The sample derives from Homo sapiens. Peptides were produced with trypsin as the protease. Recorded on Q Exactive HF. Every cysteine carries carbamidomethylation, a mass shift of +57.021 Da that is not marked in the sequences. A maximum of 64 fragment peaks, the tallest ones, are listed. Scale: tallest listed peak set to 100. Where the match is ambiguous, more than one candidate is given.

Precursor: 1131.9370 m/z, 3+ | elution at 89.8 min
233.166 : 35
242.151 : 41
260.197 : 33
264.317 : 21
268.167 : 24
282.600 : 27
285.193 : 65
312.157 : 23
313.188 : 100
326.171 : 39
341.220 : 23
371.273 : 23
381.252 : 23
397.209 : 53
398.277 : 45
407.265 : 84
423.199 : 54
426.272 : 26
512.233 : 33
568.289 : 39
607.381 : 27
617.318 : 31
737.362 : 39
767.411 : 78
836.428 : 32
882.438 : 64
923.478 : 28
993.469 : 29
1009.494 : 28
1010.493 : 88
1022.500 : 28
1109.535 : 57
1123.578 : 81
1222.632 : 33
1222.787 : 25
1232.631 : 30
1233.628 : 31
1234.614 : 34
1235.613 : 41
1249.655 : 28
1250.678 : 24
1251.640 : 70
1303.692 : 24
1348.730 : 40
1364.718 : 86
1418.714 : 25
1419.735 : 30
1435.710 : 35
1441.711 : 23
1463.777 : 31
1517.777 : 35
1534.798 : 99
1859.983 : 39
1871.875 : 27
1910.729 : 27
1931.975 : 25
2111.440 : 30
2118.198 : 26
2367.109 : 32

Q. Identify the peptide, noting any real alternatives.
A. GAALLSWVNSLHVADPVEAVLQLQDCSIFIK
P(correct): 0.98
Not ruled out: none found

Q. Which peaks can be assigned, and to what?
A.
int LQ 242.151
y2 260.197
a4 285.193
int DPV 312.157
b4 313.188
int PVE 326.171
int VLQ 341.220
int PVEA 397.209
a5 398.277
y3 407.265
int HVAD 423.199
b5 426.272
y5 607.381
y10-18(2+) 617.318
y6 767.411
y7 882.438
y8-17 993.469
y8 1010.493
y9 1123.578
b12-17 1232.631
y10-18 1233.628
y10-17 1234.614
y10-17 isotope 1235.613
b12 1249.655
y10 1251.640
b13 1348.730
y11 1364.718
y12 1463.777
b15-17 1517.777
b15 1534.798
b18 1859.983

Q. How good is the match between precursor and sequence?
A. The deviation from the calculated m/z of 1131.9340 is +2.6 ppm.

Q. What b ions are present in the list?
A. b4, b5, b12, b13, b15 and b18.

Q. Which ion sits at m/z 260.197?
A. m/z 260.197 represents y2, namely the last 2 residues (IK), charge 1+.

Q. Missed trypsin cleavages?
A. No missed cleavages.